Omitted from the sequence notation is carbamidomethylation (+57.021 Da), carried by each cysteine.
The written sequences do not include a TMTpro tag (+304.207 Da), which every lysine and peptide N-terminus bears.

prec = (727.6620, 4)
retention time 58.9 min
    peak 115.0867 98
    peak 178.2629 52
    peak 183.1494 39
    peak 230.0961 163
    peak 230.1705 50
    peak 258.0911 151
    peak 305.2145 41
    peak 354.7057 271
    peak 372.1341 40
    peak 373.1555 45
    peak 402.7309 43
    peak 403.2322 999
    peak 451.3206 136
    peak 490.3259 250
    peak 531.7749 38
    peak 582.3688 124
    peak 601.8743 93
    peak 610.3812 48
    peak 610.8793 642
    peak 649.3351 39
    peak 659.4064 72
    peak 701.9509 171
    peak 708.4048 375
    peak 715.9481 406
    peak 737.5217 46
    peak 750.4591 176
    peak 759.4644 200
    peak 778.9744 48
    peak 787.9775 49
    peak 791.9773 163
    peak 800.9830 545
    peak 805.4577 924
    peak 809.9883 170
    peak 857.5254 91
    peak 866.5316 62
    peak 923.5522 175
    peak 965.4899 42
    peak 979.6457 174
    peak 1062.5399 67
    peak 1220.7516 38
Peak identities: 451.3206 y(1) +K | 708.4048 y(3) +PC | 354.7057 y(3)^2 | 805.4577 y(4) +P | 403.2322 y(4)^2 | 965.4899 y(5) +C | 1062.5399 y(6) +P | 531.7749 y(6)^2 | 737.5217 b(1) +K | 979.6457 b(3) +LE | 490.3259 b(3)^2 | 582.3688 b(5)^2 +PS | 1220.7516 b(6) +G | 610.8793 b(6)^2 | 659.4064 b(7)^2 +P | 715.9481 b(8)^2 +I | 759.4644 b(9)^2 +S | 809.9883 b(10)^2 +T | 866.5316 b(11)^2 +I | 923.5522 b(12)^2 +N | 601.8743 b(6)-H2O^2 | 750.4591 b(9)-H2O^2 | 800.9830 b(10)-H2O^2 | 857.5254 b(11)-H2O^2 | 230.0961 int PC-CO | 258.0911 int PC | 372.1341 int NPC | 305.2145 tag ion
Candidates:
- KLEPSGPISTINPCPPCK	99%
Mods: only the fixed ones | Elemental formula: C110[13C]21H218N26[15N]6O36S2 | Precursor mass error: +0.3 ppm | Backbone bonds with an ion: 14 of 17 | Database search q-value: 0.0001 | Observed mass: 2906.619 Da | Residues whose order the peaks leave open: L2-E3, P4-S5, P16-C17

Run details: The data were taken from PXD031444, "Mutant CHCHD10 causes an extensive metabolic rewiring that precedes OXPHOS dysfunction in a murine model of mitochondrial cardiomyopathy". Sample origin: Mus musculus. Experimental condition: material: heart. Digested with trypsin. Measured on Orbitrap Fusion Lumos (HCD).